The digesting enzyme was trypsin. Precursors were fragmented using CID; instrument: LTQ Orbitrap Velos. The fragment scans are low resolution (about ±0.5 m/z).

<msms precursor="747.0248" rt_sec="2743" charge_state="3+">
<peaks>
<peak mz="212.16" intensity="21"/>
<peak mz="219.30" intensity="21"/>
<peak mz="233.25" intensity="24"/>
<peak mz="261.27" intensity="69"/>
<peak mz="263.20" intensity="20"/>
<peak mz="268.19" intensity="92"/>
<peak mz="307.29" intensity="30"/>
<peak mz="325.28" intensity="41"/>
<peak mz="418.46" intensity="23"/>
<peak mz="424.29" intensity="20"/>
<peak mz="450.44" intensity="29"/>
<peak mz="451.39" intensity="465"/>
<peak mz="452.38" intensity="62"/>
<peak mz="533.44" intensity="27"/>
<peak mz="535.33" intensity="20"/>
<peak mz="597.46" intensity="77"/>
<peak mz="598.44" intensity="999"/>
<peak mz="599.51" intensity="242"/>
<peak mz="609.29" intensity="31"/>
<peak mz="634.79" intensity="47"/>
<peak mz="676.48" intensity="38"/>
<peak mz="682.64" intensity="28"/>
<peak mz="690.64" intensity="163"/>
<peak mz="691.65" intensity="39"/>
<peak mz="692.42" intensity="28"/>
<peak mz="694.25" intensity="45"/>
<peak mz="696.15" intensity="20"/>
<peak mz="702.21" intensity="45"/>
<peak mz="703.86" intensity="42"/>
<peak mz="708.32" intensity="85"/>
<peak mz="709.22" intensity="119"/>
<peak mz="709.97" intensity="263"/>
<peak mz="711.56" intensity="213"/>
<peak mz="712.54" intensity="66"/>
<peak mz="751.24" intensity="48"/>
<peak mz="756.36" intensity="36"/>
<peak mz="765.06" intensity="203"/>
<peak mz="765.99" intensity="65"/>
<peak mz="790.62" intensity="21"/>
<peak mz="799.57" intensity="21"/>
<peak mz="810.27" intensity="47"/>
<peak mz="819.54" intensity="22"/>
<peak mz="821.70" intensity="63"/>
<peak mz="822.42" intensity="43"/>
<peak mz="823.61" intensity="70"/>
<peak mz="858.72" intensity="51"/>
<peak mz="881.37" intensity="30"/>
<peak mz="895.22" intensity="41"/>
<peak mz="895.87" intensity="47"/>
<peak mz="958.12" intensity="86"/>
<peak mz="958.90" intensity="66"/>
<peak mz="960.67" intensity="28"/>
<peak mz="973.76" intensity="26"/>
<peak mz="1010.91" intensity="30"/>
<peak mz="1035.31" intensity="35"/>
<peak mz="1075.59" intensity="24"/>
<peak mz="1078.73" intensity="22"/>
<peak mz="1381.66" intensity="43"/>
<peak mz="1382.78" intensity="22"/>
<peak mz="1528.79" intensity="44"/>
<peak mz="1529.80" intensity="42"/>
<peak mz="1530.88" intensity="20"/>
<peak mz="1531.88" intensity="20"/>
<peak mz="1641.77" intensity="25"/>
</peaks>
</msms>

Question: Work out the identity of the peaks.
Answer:
* 598.44 = y2
* 451.39 = y1
* 599.51 = y2 M+1
* 711.56 = y3
* 765.06 = b14++
* 690.64 = y15+++
* 268.19 = b3
* 958.12 = y13++
* 823.61 = y10++
* 712.54 = y3 M+1
* 452.38 = y1 M+1
* 858.72 = y4
* 1528.79 = b14
* 1381.66 = b13
* 1529.80 = b14 M+1
* 325.28 = b4
* 1035.31 = y15++
* 307.29 = b4-H2O
* 973.76 = y5
* 1641.77 = b15
* 1382.78 = b13 M+1

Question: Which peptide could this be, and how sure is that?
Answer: [+42.0106]-AGPGPGDQDEHYDFLFK[+304.2054]
Estimated confidence: strong
Alternative assignments: none

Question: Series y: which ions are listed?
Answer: y1, y2, y3, y4, y5, y10, y13 and y15.